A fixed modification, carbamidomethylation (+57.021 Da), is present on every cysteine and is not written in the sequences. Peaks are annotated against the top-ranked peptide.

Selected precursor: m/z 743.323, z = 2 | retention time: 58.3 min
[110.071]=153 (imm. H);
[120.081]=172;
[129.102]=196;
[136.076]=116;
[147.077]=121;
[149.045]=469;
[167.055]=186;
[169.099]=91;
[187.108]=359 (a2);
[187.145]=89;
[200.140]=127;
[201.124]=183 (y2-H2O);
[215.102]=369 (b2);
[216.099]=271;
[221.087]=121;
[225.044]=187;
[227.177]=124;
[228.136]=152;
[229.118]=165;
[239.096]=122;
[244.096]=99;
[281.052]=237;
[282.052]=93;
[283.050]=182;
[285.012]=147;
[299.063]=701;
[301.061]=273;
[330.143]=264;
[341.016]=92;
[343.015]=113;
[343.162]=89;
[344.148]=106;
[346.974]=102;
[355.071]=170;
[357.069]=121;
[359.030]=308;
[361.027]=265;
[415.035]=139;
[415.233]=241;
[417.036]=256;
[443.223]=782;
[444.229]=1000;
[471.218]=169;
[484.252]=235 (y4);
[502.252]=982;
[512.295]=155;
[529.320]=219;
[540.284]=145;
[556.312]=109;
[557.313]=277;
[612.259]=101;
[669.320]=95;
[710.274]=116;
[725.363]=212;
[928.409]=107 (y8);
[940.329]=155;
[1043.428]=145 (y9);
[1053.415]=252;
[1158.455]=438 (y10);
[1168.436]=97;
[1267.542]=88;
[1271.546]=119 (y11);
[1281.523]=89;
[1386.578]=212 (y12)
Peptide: VDLDDDEAEHQLS, 99%
PTMs: none
Explained intensity: 16%
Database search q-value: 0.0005
Protein match: Nucleophosmin (npm1b, Q566X7)
Precursor neutral mass: 1484.631 Da
Termini: one end was not made by the enzyme
Residues the ladder does not order: D6-E9, H10-S13

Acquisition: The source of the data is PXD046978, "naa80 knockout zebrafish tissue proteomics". Sampled organism(s): Danio rerio. Experimental condition: material: gut; genotype: wild type. The enzyme used for digestion was trypsin. Which instrument and fragmentation? Orbitrap Exploris 480 and HCD.